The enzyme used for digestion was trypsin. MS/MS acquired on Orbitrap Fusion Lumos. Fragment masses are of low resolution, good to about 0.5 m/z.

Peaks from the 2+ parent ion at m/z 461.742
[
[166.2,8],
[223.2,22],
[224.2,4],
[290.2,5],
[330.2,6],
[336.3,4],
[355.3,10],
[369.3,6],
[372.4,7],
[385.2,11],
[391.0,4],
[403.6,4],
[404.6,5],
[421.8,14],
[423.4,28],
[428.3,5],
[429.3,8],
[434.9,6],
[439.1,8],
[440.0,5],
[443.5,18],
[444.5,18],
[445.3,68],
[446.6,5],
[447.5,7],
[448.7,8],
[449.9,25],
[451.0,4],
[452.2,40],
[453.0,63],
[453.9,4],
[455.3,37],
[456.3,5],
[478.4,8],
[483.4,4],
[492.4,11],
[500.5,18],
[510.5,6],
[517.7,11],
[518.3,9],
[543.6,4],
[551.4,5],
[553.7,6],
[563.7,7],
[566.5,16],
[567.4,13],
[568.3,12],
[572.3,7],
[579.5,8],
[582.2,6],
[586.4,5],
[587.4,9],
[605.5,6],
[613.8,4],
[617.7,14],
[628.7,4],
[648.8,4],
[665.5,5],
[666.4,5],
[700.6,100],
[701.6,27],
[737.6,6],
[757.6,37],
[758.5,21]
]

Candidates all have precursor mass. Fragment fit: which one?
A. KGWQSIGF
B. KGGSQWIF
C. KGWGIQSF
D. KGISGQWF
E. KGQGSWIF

Which one? A, KGWQSIGF. Count the b and y ions that match: 11 for A, 4 for B, 6 for C, 4 for D and 3 for E.

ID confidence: firm
Fragment ions:
y1: 166.2
y2: 223.2
y3: 336.3
b3-NH3: 355.3
b3: 372.4
y4: 423.4
parent-H2O++: 453.0
b4-NH3: 483.4
b4: 500.5
y5: 551.4
b5: 587.4
b6: 700.6
b6 M+1: 701.6
y6: 737.6
b7: 757.6
b7 M+1: 758.5